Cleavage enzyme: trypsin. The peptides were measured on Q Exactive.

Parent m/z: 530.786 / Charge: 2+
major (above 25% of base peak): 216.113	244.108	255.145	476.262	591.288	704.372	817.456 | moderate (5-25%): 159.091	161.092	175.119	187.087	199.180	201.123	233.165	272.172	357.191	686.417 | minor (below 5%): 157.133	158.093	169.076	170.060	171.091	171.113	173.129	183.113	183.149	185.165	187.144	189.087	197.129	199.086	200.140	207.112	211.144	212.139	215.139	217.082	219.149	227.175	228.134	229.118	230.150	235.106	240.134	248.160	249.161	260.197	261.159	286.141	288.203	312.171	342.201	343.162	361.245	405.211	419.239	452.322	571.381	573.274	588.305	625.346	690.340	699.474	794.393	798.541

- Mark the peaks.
  158.093 (y1-NH3); 159.091 (imm. W); 175.119 (y1); 199.180 (internal-IL-CO); 201.123 (internal-LD-CO); 216.113 (a2); 227.175 (internal-IL); 229.118 (internal-LD); 244.108 (b2); 255.145 (y2-NH3); 272.172 (y2); 286.141 (internal-LDG); 342.201 (internal-ILD); 357.191 (b3); 419.239 (y3); 476.262 (y4); 573.274 (y5-H2O); 591.288 (y5); 704.372 (y6); 817.456 (y7)

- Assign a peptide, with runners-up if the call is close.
  GWILDGFPR 99%

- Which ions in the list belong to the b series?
  b2 and b3.

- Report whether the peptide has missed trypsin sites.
  The peptide contains none.

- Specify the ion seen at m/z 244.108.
  m/z 244.108 is due to b2, that is, the first 2 residues (GW), charge 1+.

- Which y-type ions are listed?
  y1, y2, y3, y4, y5, y6 and y7.